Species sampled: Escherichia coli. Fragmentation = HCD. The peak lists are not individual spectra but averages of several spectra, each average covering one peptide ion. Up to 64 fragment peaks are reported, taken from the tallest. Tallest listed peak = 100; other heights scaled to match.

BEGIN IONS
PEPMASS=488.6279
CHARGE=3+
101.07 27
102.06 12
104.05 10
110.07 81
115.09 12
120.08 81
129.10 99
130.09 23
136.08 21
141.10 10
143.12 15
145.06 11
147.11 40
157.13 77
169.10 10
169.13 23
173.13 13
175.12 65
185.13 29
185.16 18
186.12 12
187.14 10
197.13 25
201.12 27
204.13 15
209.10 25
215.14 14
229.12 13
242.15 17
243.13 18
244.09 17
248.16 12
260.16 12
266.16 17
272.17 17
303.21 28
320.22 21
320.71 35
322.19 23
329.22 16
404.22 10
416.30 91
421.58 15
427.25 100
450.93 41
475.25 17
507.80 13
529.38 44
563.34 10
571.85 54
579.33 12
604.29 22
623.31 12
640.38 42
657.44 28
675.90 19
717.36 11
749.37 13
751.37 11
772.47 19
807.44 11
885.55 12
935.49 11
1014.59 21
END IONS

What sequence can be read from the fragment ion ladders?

The 3+ precursor ion, m/z 488.6279, has neutral mass 1462.862 Da.

Start at 19.018 (water plus a proton) and follow the y series from the C-terminus:
y1 175.12: +156.10 = R
y2 303.21: +128.09 = K
y3 416.30: +113.09 = L/I
y4 529.38: +113.08 = L/I
y5 657.44: +128.06 = Q
y6 772.47: +115.03 = D
y7 885.55: +113.08 = L/I
y8 1014.59: +129.04 = E
From the last y ion up to MH+: 449.28 = an unresolved gap

b ions, from the N-terminus, starting at a proton (1.007):
b2 185.13: +184.12 = perhaps A + L/I (order unknown)
b3 322.19: +137.06 = H
b5 579.33: +257.14 = perhaps E + K, or R + T (order unknown)
b7 807.44: +228.11 = perhaps D + L/I, or E + V, or M + P (order unknown)
b8 935.49: +128.05 = Q

Given the precursor mass, the b ion at 322.19 and the y ion at 1014.59 break bonds that are 128.10 apart: K

Partial sequence: [184.12]HKELDQLLKR. L = Leu or Ile.

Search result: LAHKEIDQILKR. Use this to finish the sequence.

The gap of 184.12 is LA, calculated 184.121.
Calculated mass 1462.862 Da; observed 1462.862 Da.

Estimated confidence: 0.99
Annotated peaks: 101.07 is imm Q, 102.06 is imm E, 110.07 is imm H, 157.13 is a2, 175.12 is y1, 185.13 is b2, 201.12 is int(ID-CO), 209.10 is int(AH), 215.14 is int(EI-CO), 229.12 is int(ID), 242.15 is int(QI), 243.13 is int(EI), 244.09 is int(DQ), 266.16 is int(HK), 303.21 is y2, 320.71 is y5-NH3^2, 322.19 is b3, 329.22 is y5^2, 404.22 is b7^2, 416.30 is y3, 427.25 is y10^3, 450.93 is y11^3, 507.80 is y8^2, 529.38 is y4, 563.34 is y9-NH3^2, 571.85 is y9^2, 579.33 is b5, 657.44 is y5, 675.90 is y11^2, 772.47 is y6, 807.44 is b7, 885.55 is y7, 935.49 is b8, 1014.59 is y8